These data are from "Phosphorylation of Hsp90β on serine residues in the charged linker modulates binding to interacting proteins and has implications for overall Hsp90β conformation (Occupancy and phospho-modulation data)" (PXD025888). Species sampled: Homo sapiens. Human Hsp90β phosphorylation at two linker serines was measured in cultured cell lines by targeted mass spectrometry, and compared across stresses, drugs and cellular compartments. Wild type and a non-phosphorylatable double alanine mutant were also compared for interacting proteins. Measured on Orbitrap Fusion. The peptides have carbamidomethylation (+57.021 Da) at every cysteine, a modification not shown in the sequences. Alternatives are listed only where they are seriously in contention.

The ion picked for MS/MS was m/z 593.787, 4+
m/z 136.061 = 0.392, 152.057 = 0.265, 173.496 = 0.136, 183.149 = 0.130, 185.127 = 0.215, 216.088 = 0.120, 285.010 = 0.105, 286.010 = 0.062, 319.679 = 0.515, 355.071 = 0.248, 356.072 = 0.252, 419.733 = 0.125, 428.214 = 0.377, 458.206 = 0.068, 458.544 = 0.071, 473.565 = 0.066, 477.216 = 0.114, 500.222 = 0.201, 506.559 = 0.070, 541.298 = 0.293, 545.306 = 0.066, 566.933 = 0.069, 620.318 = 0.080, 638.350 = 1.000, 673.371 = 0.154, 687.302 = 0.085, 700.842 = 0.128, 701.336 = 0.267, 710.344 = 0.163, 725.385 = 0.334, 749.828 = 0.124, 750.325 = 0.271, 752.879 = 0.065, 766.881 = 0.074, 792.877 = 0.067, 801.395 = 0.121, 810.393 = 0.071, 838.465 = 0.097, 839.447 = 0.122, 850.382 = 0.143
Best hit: none found
Measured neutral mass: 2371.119 Da